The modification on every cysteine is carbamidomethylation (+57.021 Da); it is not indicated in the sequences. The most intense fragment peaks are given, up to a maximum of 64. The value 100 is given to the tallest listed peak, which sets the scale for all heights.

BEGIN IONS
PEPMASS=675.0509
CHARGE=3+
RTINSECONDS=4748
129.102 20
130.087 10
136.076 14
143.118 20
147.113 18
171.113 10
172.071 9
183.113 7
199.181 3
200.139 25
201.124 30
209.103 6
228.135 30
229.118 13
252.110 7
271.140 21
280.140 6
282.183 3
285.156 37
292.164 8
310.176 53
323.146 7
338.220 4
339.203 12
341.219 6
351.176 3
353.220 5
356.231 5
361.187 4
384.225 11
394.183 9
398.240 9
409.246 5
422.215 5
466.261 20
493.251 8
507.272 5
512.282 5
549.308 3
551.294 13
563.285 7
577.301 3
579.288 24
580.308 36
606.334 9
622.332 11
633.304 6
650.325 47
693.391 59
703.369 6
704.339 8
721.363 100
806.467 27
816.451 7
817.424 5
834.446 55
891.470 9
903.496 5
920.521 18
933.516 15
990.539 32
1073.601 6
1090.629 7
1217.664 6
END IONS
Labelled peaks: 147.113 is y1, 310.176 is y2, 409.246 is y3, 466.261 is y4, 580.308 is y5, 693.391 is y6, 920.521 is y8, 1090.629 is y10, 229.118 is b2, 579.288 is b5, 650.325 is b6, 721.363 is b7, 361.187 is b7²⁺, 834.446 is b8, 933.516 is b9, 990.539 is b10, 1217.664 is b12, 129.102 is y1-H2O, 130.087 is y1-NH3, 292.164 is y2-H2O, 563.285 is y5-NH3, 903.496 is y8-NH3, 1073.601 is y10-NH3, 633.304 is b6-NH3, 704.339 is b7-NH3, 817.424 is b8-NH3, 201.124 is a2, 551.294 is a5, 622.332 is a6, 143.118 is int. GL-CO, 171.113 is int. GL, 172.071 is int. NG, 200.139 is int. LN-CO, 209.103 is int. HA, 228.135 is int. LN, 252.110 is int. NH, 271.140 is int. NGV, 280.140 is int. HAA, 285.156 is int. GLN, 323.146 is int. NHA, 341.219 is int. LNI, 351.176 is int. VNH, 384.225 is int. VGLN, 394.183 is int. NHAA, 398.240 is int. GLNI, 422.215 is int. VNHA, 136.076 is imm. Y
Potential peptides:
  DIVNHAALVGLNILNGVYK | 99%
Calculated monoisotopic mass: 2022.1262 Da | Precursor error: +2.3 ppm | Matched intensity: 88% | Organism: Treponema denticola

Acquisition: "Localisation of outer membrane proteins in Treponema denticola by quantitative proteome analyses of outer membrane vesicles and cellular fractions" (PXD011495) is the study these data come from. Source organism: Treponema denticola ATCC 35405. The sample: strain: ATCC 35405. enzyme=trypsin. Fragmentation: HCD; instrument: Q Exactive.